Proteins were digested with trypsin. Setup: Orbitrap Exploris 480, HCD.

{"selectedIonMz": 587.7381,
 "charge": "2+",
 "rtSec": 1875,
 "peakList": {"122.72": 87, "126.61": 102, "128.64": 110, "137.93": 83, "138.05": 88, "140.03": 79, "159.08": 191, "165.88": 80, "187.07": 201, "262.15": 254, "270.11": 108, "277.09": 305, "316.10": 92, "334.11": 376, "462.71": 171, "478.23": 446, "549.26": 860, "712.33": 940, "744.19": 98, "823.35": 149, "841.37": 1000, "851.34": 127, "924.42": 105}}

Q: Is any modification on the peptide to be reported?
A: Yes. Modification entry: oxidation on M3.

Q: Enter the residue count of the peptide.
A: It contains 10 residues.

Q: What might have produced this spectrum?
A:
1. DAM[Oxidation]EYASESR - 99%

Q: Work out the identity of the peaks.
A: 841.37 = y7 | 712.33 = y6 | 549.26 = y5 | 478.23 = y4 | 334.11 = b3 | 277.09 = int. M[Oxidation]E | 262.15 = y2 | 187.07 = b2 | 159.08 = a2 | 270.11 = b3-CH4SO | 316.10 = b3-H2O

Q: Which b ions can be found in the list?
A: b2 and b3.

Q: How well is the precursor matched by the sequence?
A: That is an error of +0.7 ppm, since the calculated m/z is 587.7377.

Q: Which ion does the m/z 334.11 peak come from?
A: The peak at m/z 334.11 is the ion b3, which here means the first 3 residues (DAM), charge 1+.

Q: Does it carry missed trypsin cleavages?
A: Zero missed sites.